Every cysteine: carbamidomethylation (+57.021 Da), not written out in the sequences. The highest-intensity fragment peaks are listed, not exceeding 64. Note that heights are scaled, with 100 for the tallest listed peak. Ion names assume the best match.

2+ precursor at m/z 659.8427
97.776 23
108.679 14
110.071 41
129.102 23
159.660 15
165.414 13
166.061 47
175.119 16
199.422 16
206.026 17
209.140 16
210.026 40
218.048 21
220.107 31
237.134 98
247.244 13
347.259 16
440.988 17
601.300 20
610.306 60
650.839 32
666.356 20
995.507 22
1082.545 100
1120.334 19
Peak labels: 175.12 -> y1 | 666.36 -> y5 | 995.51 -> y8 | 1082.55 -> y9 | 610.31 -> y10^2 | 237.13 -> b2 | 601.30 -> y10-18^2 | 209.14 -> a2 | 650.84 -> prec-18^2 | 110.07 -> imm(H)
Proposed peptide: VHSTIDKYAER
Confidence in the match: near certain
Mods: none; Intensity explained: 57%; Backbone bonds with an ion: 5 of 10; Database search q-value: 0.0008; Order not fixed by the main ion series: T4-D6, K7-E10

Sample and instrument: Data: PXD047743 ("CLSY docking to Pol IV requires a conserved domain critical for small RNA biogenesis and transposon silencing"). Sample species: Arabidopsis thaliana. Sample conditions: material: flowers, immunoprecipitated. enzyme=trypsin. Acquired on Q Exactive.